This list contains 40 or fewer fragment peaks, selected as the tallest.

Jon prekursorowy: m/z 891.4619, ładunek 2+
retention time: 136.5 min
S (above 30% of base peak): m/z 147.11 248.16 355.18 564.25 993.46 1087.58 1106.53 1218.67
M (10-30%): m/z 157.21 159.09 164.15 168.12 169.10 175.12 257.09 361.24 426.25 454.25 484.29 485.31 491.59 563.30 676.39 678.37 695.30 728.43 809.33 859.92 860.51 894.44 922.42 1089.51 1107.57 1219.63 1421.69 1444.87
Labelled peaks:
147.11,y1
248.16,y2
257.09,b3
361.24,y3
563.30,y5
564.25,b6
676.39,y6
678.37,y12^2+
695.30,b7
809.33,b8
860.51,y8
922.42,b9
993.46,b10
1089.51,b11-NH3
1106.53,b11
1218.67,y11
1219.63,b12
1421.69,b14
Candidates, best first:
#1 (fo)-NGGLGHMNIALLSDLTK [likely]
Neutral mass: 1780.909 Da

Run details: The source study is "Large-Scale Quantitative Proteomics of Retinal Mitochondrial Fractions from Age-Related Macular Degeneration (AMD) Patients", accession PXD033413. The material is from Homo sapiens. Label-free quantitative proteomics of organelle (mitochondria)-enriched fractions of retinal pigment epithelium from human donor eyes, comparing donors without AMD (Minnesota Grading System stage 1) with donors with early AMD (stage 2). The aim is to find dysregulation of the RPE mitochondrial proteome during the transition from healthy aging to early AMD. Sample conditions: material: retinal pigment epithelium, organelle-enriched fraction; clinical group: early AMD (Minnesota Grading System stage 2). The digest was prepared with trypsin. What were the spectra measured on? Orbitrap Fusion Lumos.